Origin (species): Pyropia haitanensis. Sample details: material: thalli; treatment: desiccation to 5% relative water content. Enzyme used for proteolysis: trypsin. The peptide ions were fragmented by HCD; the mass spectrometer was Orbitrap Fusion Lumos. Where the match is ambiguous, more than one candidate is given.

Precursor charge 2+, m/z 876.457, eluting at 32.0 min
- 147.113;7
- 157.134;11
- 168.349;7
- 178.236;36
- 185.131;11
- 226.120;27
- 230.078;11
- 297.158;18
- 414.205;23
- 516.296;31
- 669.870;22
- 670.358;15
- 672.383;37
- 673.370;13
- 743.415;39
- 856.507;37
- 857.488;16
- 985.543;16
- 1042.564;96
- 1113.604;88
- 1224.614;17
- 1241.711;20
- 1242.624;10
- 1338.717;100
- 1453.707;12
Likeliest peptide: LANDPQAGELAGVGLNGR (0.99)
Modifications: none; Formula: C73H122N24O26; Calculated monoisotopic mass: 1750.8962 Da; Intensity explained: 81%; Bond coverage: 9 of 17; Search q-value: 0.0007; Source protein: Uncharacterized protein (I4F81_003668, A0ACC3BTQ0); Order not shown by the fragments: L1-A2, N3-D4, P5-Q6, G12-V13, G14-R18
What each peak is:
- 147.113;7 <?>
- 157.134;11 <a2>
- 168.349;7 <?>
- 178.236;36 <?>
- 185.131;11 <b2>
- 226.120;27 <int(PQ)>
- 230.078;11 <int(ND)>
- 297.158;18 <int(PQA)>
- 414.205;23 <b4>
- 516.296;31 <y5>
- 669.870;22 <y14^2>
- 670.358;15 <?>
- 672.383;37 <y7>
- 673.370;13 <?>
- 743.415;39 <y8>
- 856.507;37 <y9>
- 857.488;16 <?>
- 985.543;16 <y10>
- 1042.564;96 <y11>
- 1113.604;88 <y12>
- 1224.614;17 <y13-NH3>
- 1241.711;20 <?>
- 1242.624;10 <?>
- 1338.717;100 <y14>
- 1453.707;12 <?>